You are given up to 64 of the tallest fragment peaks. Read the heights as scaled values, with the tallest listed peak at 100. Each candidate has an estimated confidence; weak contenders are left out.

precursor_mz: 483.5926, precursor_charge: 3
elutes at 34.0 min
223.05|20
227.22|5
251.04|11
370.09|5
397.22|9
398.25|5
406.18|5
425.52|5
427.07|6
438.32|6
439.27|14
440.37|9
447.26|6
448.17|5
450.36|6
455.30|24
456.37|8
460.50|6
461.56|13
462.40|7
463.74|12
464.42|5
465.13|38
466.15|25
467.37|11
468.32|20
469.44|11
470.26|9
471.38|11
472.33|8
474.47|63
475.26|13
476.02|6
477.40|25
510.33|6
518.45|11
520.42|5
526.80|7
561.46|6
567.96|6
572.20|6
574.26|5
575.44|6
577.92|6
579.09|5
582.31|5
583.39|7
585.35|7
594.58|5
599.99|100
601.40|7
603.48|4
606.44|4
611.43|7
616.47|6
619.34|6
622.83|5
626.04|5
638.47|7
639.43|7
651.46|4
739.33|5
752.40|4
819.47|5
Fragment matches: 397.22 is y3 +LQH, 510.33 is y4 +L, 518.45 is y10++, 599.99 is y11++ +Y, 251.04 is b2 +SY, 223.05 is a2
Potential peptides:
1. SYYLRGAGALLQH (confidence 99%)
Monoisotopic mass: 1447.7572 Da; Mass error: -0.8 ppm; Backbone bonds with an ion: 4 of 12; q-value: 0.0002; Neutral mass: 1447.756 Da

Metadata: The sample: run type: standard; material: synthetic tryptic peptide pool. The instrument was Orbitrap Fusion ETD, and the fragmentation method was CID. The fragment scans are low resolution (about ±0.5 m/z). The peptides are synthetic standards.